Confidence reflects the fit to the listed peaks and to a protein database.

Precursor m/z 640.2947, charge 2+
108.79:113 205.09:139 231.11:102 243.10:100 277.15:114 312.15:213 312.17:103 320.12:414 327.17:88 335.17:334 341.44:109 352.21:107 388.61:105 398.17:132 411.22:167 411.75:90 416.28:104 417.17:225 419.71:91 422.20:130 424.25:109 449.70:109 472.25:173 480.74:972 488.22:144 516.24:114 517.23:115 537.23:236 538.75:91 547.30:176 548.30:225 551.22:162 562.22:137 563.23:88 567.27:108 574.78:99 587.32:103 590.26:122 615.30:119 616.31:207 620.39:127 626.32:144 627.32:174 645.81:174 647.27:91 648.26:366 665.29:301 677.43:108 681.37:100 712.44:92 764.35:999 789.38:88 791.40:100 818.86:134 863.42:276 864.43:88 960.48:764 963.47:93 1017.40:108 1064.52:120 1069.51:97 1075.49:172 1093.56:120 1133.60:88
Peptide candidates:
1. FGDPVVQSDM[Carbamidomethyl]K (prob. 0.70)
2. none of these (prob. 0.30)
Precursor neutral mass: 1278.575 Da
Ions assigned: 205.09: b2; 312.15: int(DPV); 320.12: b3; 335.17: y2; 411.22: int(DPVV); 417.17: b4; 424.25: int(PVVQ); 480.74: y8^2; 516.24: b5; 537.23: y4; 615.30: b6; 647.27: y5-18; 648.26: y5-17; 665.29: y5; 764.35: y6; 863.42: y7; 960.48: y8; 1075.49: y9

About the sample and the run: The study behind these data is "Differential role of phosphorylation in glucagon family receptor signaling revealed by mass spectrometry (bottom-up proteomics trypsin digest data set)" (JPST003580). This sample is of Homo sapiens origin. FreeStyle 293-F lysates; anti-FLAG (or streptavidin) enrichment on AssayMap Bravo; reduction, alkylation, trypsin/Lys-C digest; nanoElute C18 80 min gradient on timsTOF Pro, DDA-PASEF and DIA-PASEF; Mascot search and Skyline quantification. Proteins were proteolysed with trypsin.